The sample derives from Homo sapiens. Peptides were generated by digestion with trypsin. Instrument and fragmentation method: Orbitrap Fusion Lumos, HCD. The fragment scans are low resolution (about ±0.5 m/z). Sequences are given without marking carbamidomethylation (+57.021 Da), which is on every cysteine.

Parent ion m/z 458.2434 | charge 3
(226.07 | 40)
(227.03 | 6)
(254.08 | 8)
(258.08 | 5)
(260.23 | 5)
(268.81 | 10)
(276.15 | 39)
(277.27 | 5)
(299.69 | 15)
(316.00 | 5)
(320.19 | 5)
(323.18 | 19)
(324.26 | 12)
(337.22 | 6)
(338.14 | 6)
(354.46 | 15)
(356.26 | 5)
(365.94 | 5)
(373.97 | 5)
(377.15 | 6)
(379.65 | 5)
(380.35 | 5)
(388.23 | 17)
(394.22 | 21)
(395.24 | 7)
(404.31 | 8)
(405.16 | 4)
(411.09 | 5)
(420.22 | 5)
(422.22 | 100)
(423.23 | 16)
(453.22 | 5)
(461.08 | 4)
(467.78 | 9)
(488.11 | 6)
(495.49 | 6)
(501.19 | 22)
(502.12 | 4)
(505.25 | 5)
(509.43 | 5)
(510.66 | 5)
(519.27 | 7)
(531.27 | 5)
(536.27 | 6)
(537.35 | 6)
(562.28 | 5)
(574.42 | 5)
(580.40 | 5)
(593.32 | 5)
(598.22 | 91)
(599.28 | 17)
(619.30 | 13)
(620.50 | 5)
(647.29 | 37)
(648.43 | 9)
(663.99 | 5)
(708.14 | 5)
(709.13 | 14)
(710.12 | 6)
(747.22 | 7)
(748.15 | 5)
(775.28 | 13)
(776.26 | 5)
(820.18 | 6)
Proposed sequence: RPPAPQQPPKPC (confidence 0.99)
Mods: only the fixed ones | Molecular formula: C60H97N19O16S | Mass error: +0.2 ppm | Intensity explained: 63% | Bonds covered: 7 of 11 | Protein match: Agrin (AGRN, O00468) | Protein positions: 1322-1333 | Taxon: Homo sapiens | Observed mass: 1371.708 Da | Peptide ends: one end was not made by the enzyme
Assignments: y2 at 276.15 | y4 at 501.19 | y5 at 598.22 | y5(2+) at 299.69 | b2 at 254.08 | b4 at 422.22 | b5 at 519.27 | b6 at 647.29 | b7 at 775.28 | b7(2+) at 388.23 | y2-H2O at 258.08 | a2 at 226.07 | a3 at 323.18 | a4 at 394.22 | b4 13C at 423.23 | y4 13C at 502.12 | y5 13C at 599.28 | b6 13C at 648.43 | b7 13C at 776.26